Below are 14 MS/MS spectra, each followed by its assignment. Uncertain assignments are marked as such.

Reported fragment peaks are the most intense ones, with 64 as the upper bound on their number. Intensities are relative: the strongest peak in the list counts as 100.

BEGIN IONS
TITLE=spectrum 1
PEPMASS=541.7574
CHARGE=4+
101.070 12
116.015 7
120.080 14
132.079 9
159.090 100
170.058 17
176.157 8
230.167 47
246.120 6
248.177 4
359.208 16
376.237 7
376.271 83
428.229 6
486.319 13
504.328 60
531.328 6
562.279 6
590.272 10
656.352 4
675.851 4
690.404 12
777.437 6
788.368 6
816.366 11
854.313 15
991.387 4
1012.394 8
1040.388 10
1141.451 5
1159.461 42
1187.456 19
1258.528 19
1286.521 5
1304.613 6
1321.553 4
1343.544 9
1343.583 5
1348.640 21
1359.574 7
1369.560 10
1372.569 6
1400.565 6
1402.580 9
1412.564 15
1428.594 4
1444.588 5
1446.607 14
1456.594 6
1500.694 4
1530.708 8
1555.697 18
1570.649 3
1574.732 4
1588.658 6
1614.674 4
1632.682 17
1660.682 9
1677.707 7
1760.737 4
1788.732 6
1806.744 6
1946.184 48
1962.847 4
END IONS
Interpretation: [+229.1629]-EC[+57.0215]APEWFVTSWQK[+229.1629], carrying a calcium ion in place of two protons (+37.947 Da) at an undetermined site
ID confidence: very likely, 90%
Peak identities: 376.271 = y1, 504.328 = y2, 690.404 = y3, 777.437 = y4, 1574.732 = y10, 359.208 = b1, 590.272 = b3, 854.313 = b5, 1040.388 = b6, 1187.456 = b7, 1286.521 = b8, 1660.682 = b11, 1788.732 = b12, 486.319 = y2-18, 1369.560 = b9-18, 1456.594 = b10-18, 562.279 = a3, 1012.394 = a6, 1159.461 = a7, 1258.528 = a8, 1632.682 = a11, 1760.737 = a12, 101.070 = Q immonium, 120.080 = F immonium, 159.090 = W immonium, 230.167 = whole tag

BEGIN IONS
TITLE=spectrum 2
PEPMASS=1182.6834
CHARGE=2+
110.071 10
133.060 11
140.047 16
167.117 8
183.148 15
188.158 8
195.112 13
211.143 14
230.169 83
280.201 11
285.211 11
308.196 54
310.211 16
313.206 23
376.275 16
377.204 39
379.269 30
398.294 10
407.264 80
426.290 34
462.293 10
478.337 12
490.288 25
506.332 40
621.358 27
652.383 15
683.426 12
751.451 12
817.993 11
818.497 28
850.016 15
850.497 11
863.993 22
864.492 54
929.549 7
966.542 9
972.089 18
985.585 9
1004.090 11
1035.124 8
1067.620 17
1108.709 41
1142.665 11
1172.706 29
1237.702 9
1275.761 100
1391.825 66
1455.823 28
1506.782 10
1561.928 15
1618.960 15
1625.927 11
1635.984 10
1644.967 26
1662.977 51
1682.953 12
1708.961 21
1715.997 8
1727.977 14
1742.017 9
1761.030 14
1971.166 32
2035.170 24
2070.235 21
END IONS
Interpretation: [+229.1629]-M[+15.9949]LPEVK[+229.1629]PADLGTPPIVVN
ID confidence: likely, 80%
Peak identities: 133.060 = y1, 377.204 = b1, 490.288 = b2, 1172.706 = b6, 1455.823 = b9, 1625.927 = b11, 863.993 = b12^2, 621.358 = y6-17, 426.290 = b2-64, 652.383 = b4-64, 751.451 = b5-64, 1108.709 = b6-64, 1391.825 = b9-64, 1561.928 = b11-64, 1662.977 = b12-64, 1708.961 = b12-18, 462.293 = a2, 230.169 = whole tag

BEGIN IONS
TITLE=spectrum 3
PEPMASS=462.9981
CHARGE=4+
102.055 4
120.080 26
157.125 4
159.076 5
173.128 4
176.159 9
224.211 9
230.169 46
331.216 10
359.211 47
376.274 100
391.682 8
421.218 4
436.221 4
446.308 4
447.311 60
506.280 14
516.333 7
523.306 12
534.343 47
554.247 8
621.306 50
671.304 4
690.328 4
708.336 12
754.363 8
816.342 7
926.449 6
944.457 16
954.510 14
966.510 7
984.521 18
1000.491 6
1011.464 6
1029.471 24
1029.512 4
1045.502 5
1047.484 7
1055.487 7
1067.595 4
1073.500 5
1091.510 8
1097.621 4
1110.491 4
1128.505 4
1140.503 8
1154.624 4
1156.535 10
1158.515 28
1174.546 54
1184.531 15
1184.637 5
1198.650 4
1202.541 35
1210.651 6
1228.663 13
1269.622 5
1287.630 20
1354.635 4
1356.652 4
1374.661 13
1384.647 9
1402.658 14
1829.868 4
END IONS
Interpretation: [+229.1629]-EFDSLLTELSAK[+229.1629] plus a calcium ion in place of two protons (+37.947 Da), site not determined
ID confidence: very likely, 90%
Peak identities: 376.274 = y1, 447.311 = y2, 534.343 = y3, 1228.663 = y9, 359.211 = b1, 506.280 = b2, 621.306 = b3, 708.336 = b4, 1202.541 = b8, 1402.658 = b10, 516.333 = y3-18, 1210.651 = y9-18, 690.328 = b4-18, 1184.531 = b8-18, 1384.647 = b10-18, 331.216 = a1, 1174.546 = a8, 1374.661 = a10, 159.076 = int SA, 102.055 = E immonium, 120.080 = F immonium, 230.169 = whole tag

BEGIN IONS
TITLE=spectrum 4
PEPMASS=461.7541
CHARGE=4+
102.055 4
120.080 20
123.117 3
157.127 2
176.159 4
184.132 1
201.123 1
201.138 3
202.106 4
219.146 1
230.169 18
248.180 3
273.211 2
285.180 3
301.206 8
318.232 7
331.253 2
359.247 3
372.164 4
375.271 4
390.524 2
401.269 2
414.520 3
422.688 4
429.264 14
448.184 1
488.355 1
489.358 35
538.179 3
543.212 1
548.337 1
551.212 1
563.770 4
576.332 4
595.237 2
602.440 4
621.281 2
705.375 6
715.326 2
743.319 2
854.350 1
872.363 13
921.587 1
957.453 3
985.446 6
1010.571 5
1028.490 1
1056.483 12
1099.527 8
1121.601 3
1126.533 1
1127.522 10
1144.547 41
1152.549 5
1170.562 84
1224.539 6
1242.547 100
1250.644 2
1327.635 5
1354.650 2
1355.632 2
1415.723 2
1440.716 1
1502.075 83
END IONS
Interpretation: [+229.1629]-AQFEELAADLLK[+229.1629] and a potassium ion in place of a proton (+37.956 Da), position not fixed by the fragments
ID confidence: very likely, 90%
Peak identities: 489.358 = y2, 602.440 = y3, 1415.723 = y10, 301.206 = b1, 429.264 = b2, 576.332 = b3, 705.375 = b4, 872.363 = b5, 985.446 = b6, 1056.483 = b7, 1127.522 = b8, 1242.547 = b9, 1355.632 = b10, 359.247 = y1-17, 1121.601 = y8-18, 1250.644 = y9-18, 854.350 = b5-18, 1224.539 = b9-18, 273.211 = a1, 401.269 = a2, 548.337 = a3, 957.453 = a6, 1028.490 = a7, 1099.527 = a8, 1327.635 = a10, 102.055 = E immonium, 120.080 = F immonium, 230.169 = whole tag

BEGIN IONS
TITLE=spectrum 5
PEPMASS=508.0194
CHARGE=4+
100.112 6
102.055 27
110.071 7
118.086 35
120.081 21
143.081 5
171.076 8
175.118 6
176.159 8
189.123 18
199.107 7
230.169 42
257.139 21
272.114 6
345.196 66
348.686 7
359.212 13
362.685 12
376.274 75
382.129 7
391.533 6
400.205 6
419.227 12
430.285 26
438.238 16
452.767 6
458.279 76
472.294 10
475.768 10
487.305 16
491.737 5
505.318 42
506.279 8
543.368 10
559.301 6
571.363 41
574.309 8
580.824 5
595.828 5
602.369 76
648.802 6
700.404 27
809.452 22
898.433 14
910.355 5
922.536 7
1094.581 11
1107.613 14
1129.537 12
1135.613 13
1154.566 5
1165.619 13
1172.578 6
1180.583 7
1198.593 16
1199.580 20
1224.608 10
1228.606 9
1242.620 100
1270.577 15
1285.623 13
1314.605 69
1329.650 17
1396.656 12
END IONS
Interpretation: [+229.1629]-DILETVFNDLPEK[+229.1629] + a calcium ion in place of two protons (+37.947 Da) (site open)
ID confidence: very likely, 90%
Peak identities: 376.274 = y1, 505.318 = y2, 602.369 = y3, 491.737 = y6^2, 1129.537 = y7, 1228.606 = y8, 1329.650 = y9, 345.196 = b1, 458.279 = b2, 571.363 = b3, 700.404 = b4, 1314.605 = b9, 487.305 = y2-18, 430.285 = a2, 543.368 = a3, 102.055 = E immonium, 120.081 = F immonium, 230.169 = whole tag

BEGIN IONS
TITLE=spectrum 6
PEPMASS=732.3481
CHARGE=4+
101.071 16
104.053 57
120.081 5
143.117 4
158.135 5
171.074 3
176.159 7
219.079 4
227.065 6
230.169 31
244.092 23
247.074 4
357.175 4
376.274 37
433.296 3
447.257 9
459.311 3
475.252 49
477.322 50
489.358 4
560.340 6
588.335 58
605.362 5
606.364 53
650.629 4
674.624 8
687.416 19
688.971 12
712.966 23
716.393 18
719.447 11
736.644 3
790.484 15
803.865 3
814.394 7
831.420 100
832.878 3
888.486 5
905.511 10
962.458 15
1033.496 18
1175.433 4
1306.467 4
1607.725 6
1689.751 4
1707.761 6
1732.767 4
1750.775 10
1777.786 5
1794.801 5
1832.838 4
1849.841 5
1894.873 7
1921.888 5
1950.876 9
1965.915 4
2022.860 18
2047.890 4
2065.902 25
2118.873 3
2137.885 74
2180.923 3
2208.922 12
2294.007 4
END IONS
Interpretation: [+229.1629]-NMLQDMAVSTGGMVFGDDAIETK[+229.1629] plus a calcium ion in place of two protons (+37.947 Da), site not determined
ID confidence: very likely, 90%
Peak identities: 376.274 = y1, 477.322 = y2, 606.364 = y3, 719.447 = y4, 790.484 = y5, 905.511 = y6, 803.865 = y13^2, 1707.761 = y14, 1794.801 = y15, 475.252 = b2, 588.335 = b3, 716.393 = b4, 831.420 = b5, 962.458 = b6, 1033.496 = b7, 459.311 = y2-18, 888.486 = y6-17, 1689.751 = y14-18, 1777.786 = y15-17, 814.394 = b5-17, 2118.873 = b18-18, 447.257 = a2, 560.340 = a3, 219.079 = int DM-28, 244.092 = int QD, 247.074 = int DM, 357.175 = int LQD, 101.071 = Q immonium, 104.053 = M immonium, 120.081 = F immonium, 230.169 = whole tag

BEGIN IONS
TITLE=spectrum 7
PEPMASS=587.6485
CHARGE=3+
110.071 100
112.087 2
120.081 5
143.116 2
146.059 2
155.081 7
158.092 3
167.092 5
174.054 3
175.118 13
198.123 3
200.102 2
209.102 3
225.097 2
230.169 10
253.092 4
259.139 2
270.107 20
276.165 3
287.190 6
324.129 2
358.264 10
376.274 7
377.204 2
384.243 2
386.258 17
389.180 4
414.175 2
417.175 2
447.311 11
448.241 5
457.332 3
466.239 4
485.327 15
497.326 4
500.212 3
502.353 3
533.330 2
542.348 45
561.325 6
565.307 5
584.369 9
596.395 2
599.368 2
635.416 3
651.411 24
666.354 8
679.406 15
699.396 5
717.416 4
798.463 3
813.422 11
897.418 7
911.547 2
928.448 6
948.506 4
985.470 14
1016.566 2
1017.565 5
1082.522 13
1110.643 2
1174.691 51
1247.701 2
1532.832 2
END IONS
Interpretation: [+229.1629]-GVVGHPGDFTVW[+3.9949]TR
ID confidence: very likely, 90%
Chemical formula: C77[13C]4H122N21[15N]O22; Explained intensity: 67%; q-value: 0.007; Order not shown by the fragments: none
Peak identities: 175.118 = y1, 276.165 = y2, 466.239 = y3, 565.307 = y4, 666.354 = y5, 813.422 = y6, 928.448 = y7, 985.470 = y8, 1082.522 = y9, 287.190 = b1, 386.258 = b2, 485.327 = b3, 542.348 = b4, 679.406 = b5, 948.506 = b8, 158.092 = y1-17, 259.139 = y2-17, 358.264 = a2, 457.332 = a3, 651.411 = a5, 155.081 = int PG, 270.107 = int PGD, 417.175 = int PGDF, 110.071 = H immonium, 112.087 = R-17 immonium, 120.081 = F immonium, 230.169 = whole tag

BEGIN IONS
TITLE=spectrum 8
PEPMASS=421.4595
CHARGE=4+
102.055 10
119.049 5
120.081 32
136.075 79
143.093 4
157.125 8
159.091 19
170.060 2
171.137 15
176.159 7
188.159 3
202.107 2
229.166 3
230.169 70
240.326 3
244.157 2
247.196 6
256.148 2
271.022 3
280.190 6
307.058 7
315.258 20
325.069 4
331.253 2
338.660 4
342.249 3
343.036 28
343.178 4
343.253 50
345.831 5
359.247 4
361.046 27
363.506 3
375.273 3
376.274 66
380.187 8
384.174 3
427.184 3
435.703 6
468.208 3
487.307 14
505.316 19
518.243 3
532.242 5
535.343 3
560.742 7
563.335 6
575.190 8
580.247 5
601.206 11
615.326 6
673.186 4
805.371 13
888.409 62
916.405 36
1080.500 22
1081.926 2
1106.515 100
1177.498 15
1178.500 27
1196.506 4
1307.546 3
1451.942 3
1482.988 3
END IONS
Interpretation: [+229.1629]-LYGWEFDEK[+229.1629] with a calcium ion in place of two protons (+37.947 Da) (unlocalised)
ID confidence: very likely, 90%
Peak identities: 376.274 = y1, 505.316 = y2, 560.742 = y6^2, 1177.498 = y7, 343.253 = b1, 563.335 = b3, 916.405 = b5, 1178.500 = b7, 1307.546 = b8, 359.247 = y1-17, 487.307 = y2-18, 244.157 = y2-18^2, 580.247 = y7-18^2, 315.258 = a1, 535.343 = a3, 888.409 = a5, 102.055 = E immonium, 120.081 = F immonium, 136.075 = Y immonium, 159.091 = W immonium, 230.169 = whole tag

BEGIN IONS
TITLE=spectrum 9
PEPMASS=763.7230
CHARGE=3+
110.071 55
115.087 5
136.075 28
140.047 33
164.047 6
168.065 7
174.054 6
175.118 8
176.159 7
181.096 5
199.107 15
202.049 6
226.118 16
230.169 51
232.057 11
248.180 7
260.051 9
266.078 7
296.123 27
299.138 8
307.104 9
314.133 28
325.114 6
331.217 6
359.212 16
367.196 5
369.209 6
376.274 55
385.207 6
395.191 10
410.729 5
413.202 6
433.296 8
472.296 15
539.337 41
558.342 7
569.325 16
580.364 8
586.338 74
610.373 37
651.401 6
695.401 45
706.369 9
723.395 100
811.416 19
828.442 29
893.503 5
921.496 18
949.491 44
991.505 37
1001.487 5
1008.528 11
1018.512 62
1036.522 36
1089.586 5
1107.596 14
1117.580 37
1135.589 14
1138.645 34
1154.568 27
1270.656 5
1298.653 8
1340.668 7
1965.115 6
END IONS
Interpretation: [+229.1629]-EINHPESVYYW[+31.9898]AYK[+229.1629]
ID confidence: very likely, 90%
Chemical formula: C102[13C]8H155N21[15N]2O30; Explained intensity: 77%; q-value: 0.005; Order not shown by the fragments: none
Peak identities: 376.274 = y1, 539.337 = y2, 610.373 = y3, 828.442 = y4, 991.505 = y5, 1154.568 = y6, 1340.668 = y8, 359.212 = b1, 472.296 = b2, 586.338 = b3, 723.395 = b4, 410.729 = b5^2, 949.491 = b6, 1036.522 = b7, 1135.589 = b8, 1298.653 = b9, 811.416 = y4-17, 706.369 = b4-17, 1018.512 = b7-18, 1117.580 = b8-18, 331.217 = a1, 558.342 = a3, 695.401 = a4, 921.496 = a6, 1008.528 = a7, 1107.596 = a8, 1270.656 = a9, 296.123 = int PES-18, 314.133 = int PES, 413.202 = int PESV, 110.071 = H immonium, 136.075 = Y immonium, 230.169 = whole tag

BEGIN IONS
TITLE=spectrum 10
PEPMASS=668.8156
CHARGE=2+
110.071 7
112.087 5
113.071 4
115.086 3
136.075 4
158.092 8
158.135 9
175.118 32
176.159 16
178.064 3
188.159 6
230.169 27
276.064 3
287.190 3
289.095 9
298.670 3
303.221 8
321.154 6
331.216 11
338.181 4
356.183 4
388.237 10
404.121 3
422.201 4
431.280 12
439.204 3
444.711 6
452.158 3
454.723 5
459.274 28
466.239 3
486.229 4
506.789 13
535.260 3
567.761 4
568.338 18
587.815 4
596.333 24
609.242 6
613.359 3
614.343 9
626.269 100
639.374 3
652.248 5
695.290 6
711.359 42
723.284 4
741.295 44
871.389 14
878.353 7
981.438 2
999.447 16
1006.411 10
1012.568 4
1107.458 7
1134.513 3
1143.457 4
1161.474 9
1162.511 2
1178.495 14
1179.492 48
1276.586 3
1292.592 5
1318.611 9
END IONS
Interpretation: [+229.1629]-TGAHN[+0.9840]C[+57.0215]QYR
ID confidence: near certain, 99%
Chemical formula: C52[13C]4H86N17[15N]O18S; Explained intensity: 68%; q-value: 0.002; Order not shown by the fragments: none
Peak identities: 175.118 = y1, 338.181 = y2, 466.239 = y3, 626.269 = y4, 741.295 = y5, 878.353 = y6, 1006.411 = y8, 331.216 = b1, 388.237 = b2, 459.274 = b3, 596.333 = b4, 298.670 = b4^2, 711.359 = b5, 356.183 = b5^2, 871.389 = b6, 999.447 = b7, 1162.511 = b8, 158.092 = y1-17, 321.154 = y2-17, 609.242 = y4-17, 981.438 = b7-18, 303.221 = a1, 431.280 = a3, 568.338 = a4, 1134.513 = a8, 276.064 = int N[+0.9840]C[+57.0215], 289.095 = int C[+57.0215]Q, 404.121 = int N[+0.9840]C[+57.0215]Q, 452.158 = int C[+57.0215]QY, 110.071 = H immonium, 112.087 = R-17 immonium, 136.075 = Y immonium, 230.169 = whole tag

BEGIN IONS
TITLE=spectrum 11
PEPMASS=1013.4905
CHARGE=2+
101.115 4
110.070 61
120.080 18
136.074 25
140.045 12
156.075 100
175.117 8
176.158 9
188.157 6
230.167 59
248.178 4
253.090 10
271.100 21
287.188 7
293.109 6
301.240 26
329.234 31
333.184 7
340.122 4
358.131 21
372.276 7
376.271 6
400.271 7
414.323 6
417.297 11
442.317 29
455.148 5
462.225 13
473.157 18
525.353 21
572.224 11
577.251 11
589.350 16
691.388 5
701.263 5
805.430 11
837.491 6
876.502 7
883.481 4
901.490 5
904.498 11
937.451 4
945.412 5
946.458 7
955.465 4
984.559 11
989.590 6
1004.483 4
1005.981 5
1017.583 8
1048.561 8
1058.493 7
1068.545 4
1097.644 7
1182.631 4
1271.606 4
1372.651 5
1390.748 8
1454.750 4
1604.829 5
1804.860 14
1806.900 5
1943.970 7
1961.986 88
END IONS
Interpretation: [+229.1629]-VLM[+15.9949]PGTGFLYEVDSDH isolated at M+1
ID confidence: very likely, 95%
Chemical formula: C88[13C]4H138N19[15N]O29S; Explained intensity: 61%; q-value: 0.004; Order not shown by the fragments: P4-G7, L9-Y10
Peak identities: 156.075 = y1, 271.100 = y2, 358.131 = y3, 473.157 = y4, 572.224 = y5, 701.263 = y6, 329.234 = b1, 442.317 = b2, 589.350 = b3, 901.490 = b7, 1048.561 = b8, 253.090 = y2-18, 340.122 = y3-18, 455.148 = y4-18, 525.353 = b3-64, 837.491 = b7-64, 883.481 = b7-18, 984.559 = b8-64, 1097.644 = b9-64, 301.240 = a1, 414.323 = a2, 293.109 = int YE, 110.070 = H immonium, 120.080 = F immonium, 136.074 = Y immonium, 230.167 = whole tag

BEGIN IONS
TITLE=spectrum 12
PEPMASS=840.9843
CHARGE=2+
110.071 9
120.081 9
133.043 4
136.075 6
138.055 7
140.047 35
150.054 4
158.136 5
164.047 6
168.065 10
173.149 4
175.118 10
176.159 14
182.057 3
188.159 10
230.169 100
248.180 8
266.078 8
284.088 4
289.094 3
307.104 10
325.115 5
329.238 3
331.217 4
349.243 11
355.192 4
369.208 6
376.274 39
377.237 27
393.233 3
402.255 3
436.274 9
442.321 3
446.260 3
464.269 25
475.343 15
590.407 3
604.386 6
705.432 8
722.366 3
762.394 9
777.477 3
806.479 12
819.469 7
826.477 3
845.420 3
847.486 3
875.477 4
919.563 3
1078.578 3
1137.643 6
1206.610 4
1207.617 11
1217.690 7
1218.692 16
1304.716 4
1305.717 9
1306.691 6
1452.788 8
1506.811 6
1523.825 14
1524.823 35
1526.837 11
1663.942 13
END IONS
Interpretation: [+229.1629]-FSPSNITTEVK[+229.1629]
ID confidence: near certain, 99%
Chemical formula: C70[13C]8H127N15[15N]2O23; Explained intensity: 46%; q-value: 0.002; Termini: one end was not made by the enzyme; Order not shown by the fragments: P3-N5
Peak identities: 376.274 = y1, 475.343 = y2, 604.386 = y3, 705.432 = y4, 806.479 = y5, 919.563 = y6, 1217.690 = y9, 1304.716 = y10, 377.237 = b1, 464.269 = b2, 762.394 = b5, 875.477 = b6, 1206.610 = b9, 446.260 = b2-18, 349.243 = a1, 436.274 = a2, 847.486 = a6, 120.081 = F immonium, 230.169 = whole tag

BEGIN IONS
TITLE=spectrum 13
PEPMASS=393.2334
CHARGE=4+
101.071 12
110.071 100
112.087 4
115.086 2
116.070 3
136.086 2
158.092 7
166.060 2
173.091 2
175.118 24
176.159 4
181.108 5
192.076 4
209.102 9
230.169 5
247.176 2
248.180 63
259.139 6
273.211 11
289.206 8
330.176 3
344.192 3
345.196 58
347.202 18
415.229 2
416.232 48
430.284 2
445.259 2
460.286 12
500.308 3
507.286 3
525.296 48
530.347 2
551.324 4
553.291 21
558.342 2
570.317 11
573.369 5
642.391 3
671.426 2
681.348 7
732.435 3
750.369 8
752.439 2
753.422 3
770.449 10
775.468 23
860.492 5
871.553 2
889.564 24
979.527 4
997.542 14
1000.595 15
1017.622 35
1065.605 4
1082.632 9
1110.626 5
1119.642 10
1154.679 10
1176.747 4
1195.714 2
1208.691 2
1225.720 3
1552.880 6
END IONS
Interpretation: RRFLSLLSFQFR
ID confidence: long shot, 25%
Alternative assignments: [+229.1629]-EGHSIK[+229.1629]DAVR, long shot, 15%
Different peptides fit this precursor.
Peak identities (top candidate): 175.118 = y1, 997.542 = y8, 1110.626 = y9, 158.092 = y1-17, 979.527 = y8-18, 101.071 = Q immonium, 112.087 = R-17 immonium

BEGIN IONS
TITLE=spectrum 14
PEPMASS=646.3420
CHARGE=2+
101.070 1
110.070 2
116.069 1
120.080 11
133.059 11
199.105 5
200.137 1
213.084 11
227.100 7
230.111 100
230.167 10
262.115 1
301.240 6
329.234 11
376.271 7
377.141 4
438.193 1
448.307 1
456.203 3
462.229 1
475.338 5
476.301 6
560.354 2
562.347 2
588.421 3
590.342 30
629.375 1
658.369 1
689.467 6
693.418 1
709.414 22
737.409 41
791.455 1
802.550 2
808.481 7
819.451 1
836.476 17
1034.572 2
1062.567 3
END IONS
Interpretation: [+229.1629]-VFNFVPEPN
ID confidence: near certain, 99%
Chemical formula: C59[13C]4H91N12[15N]O16; Explained intensity: 89%; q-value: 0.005; Termini: one end was not made by the enzyme; Order not shown by the fragments: P6-E7
Peak identities: 133.059 = y1, 230.111 = y2, 456.203 = y4, 329.234 = b1, 476.301 = b2, 590.342 = b3, 737.409 = b4, 836.476 = b5, 1062.567 = b7, 213.084 = y2-17, 438.193 = y4-18, 819.451 = b5-17, 301.240 = a1, 448.307 = a2, 562.347 = a3, 709.414 = a4, 808.481 = a5, 1034.572 = a7, 199.105 = int PE-28, 227.100 = int PE, 262.115 = int FN, 120.080 = F immonium, 230.167 = whole tag

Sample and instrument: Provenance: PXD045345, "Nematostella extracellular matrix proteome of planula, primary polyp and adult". This one is from Nematostella vectensis. Peptides were produced with trypsin as the protease. The mass spectrometer was Q Exactive.